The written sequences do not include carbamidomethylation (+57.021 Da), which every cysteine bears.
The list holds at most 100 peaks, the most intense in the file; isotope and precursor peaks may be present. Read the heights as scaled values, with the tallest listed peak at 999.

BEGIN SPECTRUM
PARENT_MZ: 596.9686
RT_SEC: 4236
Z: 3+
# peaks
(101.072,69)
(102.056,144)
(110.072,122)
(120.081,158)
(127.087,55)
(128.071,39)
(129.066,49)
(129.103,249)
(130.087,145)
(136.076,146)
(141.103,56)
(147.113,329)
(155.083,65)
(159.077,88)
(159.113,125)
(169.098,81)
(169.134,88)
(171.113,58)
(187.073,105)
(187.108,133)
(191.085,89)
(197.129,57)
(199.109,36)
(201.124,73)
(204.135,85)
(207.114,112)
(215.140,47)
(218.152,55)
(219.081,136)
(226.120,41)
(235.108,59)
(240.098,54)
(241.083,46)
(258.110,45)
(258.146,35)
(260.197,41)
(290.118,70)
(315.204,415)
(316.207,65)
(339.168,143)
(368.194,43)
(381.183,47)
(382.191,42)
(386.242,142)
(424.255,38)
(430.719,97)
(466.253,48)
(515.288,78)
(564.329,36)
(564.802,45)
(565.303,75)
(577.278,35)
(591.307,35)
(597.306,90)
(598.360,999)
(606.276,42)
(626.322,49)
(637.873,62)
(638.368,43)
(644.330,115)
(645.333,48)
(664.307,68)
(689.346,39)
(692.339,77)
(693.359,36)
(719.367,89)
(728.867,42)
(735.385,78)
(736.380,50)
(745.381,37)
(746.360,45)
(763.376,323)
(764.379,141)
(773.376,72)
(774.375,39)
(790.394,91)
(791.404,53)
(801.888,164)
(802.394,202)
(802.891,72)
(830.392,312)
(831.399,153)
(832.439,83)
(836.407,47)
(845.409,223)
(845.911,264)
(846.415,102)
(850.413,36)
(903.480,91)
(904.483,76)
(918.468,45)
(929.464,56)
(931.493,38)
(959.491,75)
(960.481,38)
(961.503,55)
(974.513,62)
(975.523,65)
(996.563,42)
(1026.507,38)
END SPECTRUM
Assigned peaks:
imm. E 102.056
imm. F 120.081
y1-H2O 129.103
y1-NH3 130.087
y1 147.113
int(DA-CO) 159.077
a2 159.113
b2-H2O 169.098
int(PV-CO) 169.134
int(DA) 187.073
b2 187.108
int(PV) 197.129
y2-NH3 201.124
int(SF-CO) 207.114
y2 218.152
int(SF) 235.108
y5²⁺ 258.146
y3 315.204
y3 isotope 316.207
y4 386.242
b8²⁺ 430.719
y5 515.288
y6-H2O 626.322
y6 644.330
y6 isotope 645.333
b6 692.339
a7 735.385
b7 763.376
b7 isotope 764.379
y7 773.376
y7 isotope 774.375
y15²⁺ 801.888
y15²⁺ isotope 802.394
y15²⁺ 2nd isotope 802.891
y8 830.392
y8 isotope 831.399
y16-H2O²⁺ 836.407
y16²⁺ 845.409
y16²⁺ isotope 845.911
y16²⁺ 2nd isotope 846.415
y9 929.464
b9 959.491
y10 1026.507
Peptide matches: {"VSFSRDAPVGEEEAPAK": "very strong"}
Modified residues: none
Elemental formula: C77H121N21O28
Mass error: +8.4 ppm
Share of listed intensity explained: 56%
Bonds covered: 13 of 16
From protein: Methionine synthase reductase (MTRR, Q9UBK8)
Protein's organism: Homo sapiens
Observed mass: 1787.884 Da
Residues the ladder does not order: F3-D6

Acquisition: The sample under study is from Homo sapiens. Conditions of this sample: method: Q Exactive, LC-MS/MS. Proteins were digested with trypsin. MS/MS fragmentation: HCD.